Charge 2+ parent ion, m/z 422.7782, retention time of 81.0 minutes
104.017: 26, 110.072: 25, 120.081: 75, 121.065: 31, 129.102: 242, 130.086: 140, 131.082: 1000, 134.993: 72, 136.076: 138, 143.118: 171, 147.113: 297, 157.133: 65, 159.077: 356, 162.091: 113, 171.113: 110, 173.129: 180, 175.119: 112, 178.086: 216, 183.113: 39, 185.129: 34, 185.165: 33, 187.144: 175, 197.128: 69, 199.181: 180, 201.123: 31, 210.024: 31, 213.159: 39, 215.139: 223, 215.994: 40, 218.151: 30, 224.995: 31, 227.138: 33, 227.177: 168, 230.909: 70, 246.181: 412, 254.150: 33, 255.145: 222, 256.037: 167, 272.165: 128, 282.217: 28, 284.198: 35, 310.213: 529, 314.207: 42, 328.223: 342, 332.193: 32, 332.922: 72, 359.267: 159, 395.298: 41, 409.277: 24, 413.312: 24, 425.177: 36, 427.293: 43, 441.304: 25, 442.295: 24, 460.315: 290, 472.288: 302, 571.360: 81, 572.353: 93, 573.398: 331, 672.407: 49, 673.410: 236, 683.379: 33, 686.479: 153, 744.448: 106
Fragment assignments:
- y1-H2O, 129.102
- y1-NH3, 130.086
- a2, 131.082
- y1, 147.113
- b2, 159.077
- y2, 246.181
- b3-H2O, 254.150
- internal LLT-H2O, 310.213
- internal TIV, 314.207
- internal LLT, 328.223
- y3, 359.267
- internal LTIV, 427.293
- y4, 460.315
- y5, 573.398
- y6, 686.479
ID: SALLTIVK
Probability correct: 99%
Competing matches: none
PTMs: none | Theoretical neutral mass: 843.5430 Da | Backbone bonds with an ion: 6 of 7 | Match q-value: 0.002 | Neutral mass: 843.542 Da

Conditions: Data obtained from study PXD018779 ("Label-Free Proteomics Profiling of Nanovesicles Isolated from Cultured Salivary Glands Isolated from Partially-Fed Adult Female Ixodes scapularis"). Taxonomy: Ixodes scapularis. Conditions of this sample: material: salivary gland extracellular vesicles; time: partially fed adult female, 24 hours ex vivo culture; medium: L15C300 vesicle-free medium; extract: sucrose gradient vesicle fraction. Protein digestion was performed with trypsin. Source instrument: Q Exactive HF.